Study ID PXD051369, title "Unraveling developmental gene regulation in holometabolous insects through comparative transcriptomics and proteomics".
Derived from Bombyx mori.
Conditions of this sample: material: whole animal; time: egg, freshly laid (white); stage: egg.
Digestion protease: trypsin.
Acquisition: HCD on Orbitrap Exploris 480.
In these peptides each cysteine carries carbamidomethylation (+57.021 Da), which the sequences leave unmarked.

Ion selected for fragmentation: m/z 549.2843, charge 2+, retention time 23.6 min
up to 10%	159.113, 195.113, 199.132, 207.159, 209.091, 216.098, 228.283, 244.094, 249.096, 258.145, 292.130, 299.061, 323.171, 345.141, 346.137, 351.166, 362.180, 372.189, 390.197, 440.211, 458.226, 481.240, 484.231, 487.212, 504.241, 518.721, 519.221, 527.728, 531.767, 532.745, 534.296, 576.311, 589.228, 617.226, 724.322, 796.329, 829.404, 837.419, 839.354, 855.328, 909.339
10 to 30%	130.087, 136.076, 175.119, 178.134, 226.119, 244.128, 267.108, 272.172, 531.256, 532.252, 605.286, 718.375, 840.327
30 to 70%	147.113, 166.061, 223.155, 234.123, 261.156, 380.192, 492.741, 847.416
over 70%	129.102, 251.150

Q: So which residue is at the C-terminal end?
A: K (lysine).

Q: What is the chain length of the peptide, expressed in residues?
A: The peptide has 9 residues.

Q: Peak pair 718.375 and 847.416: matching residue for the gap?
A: The spacing comes out at 129.041. That corresponds to glutamate (E), residue mass 129.043.

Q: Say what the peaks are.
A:
ion	m/z
y1 +K	147.113
y2 +N	261.156
y3 +E	390.197
y4 +N	504.241
y5 +T	605.286
y6 +L	718.375
y7 +E	847.416
y8++ +H	492.741
b2 +LH	251.150
b3 +E	380.192
y1-H2O	129.102
y1-NH3	130.087
y2-NH3	244.128
y3-H2O	372.189
y4-NH3	487.212
y7-H2O	829.404
y8-NH3++	484.231
b3-H2O	362.180
b5-H2O	576.311
a2	223.155
int(TN)	216.098
int(NE)	244.094
int(HE-H2O)	249.096
int(HE)	267.108
int(TNE)	345.141
int(ELTN)	458.226
int(HELT)	481.240

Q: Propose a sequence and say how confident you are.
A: LHELTNENK
Est. probability: 0.99

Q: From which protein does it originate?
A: Hikeshi-like domain-containing protein (101741726, A0A8R1WL62), residues 93 to 101.

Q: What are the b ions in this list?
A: b2 and b3.

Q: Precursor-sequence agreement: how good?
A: The error is +2.5 ppm relative to the theoretical m/z of 549.2829.